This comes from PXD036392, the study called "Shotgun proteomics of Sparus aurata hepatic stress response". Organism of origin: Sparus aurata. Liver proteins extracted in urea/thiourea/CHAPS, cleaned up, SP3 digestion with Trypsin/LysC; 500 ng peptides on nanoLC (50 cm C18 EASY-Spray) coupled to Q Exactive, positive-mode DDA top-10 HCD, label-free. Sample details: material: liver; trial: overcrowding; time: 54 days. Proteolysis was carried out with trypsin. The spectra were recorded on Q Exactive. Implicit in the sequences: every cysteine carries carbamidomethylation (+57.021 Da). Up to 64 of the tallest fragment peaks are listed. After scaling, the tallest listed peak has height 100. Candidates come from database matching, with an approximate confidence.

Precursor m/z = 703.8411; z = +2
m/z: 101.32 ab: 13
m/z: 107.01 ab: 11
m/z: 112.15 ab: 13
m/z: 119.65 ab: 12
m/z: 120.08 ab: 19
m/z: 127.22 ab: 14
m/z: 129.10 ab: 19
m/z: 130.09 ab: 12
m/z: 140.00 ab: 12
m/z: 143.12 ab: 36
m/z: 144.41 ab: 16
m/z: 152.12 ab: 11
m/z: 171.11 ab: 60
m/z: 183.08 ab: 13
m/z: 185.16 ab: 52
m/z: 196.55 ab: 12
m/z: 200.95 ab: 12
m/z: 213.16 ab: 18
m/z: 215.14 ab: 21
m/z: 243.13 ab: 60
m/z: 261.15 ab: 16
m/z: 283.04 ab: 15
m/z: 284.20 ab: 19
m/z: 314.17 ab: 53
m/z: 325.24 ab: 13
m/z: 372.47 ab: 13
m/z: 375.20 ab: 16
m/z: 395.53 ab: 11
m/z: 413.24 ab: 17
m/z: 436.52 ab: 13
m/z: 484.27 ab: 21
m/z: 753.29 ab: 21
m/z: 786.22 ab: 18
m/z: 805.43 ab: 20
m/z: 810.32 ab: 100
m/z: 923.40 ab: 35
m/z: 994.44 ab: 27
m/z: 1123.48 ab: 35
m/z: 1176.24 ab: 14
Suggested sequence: AVLEALGSCMNNK (99%)
Modified residues: only the fixed ones
Molecular formula: C57H99N17O20S2
Bonds covered: 8 of 12
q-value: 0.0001
Peak annotations: y(1)-H2O at 129.10, y(1)-NH3 at 130.09, a(2) at 143.12, b(2) at 171.11, int(VL-CO) at 185.16, int(VL) at 213.16, int(LE-CO) at 215.14, int(LE) at 243.13, y(2) at 261.15, b(3) at 284.20, int(LEA) at 314.17, y(3) at 375.20, b(4) at 413.24, b(5) at 484.27, y(6) at 753.29, y(7) at 810.32, y(8) at 923.40, y(9) at 994.44, y(10) at 1123.48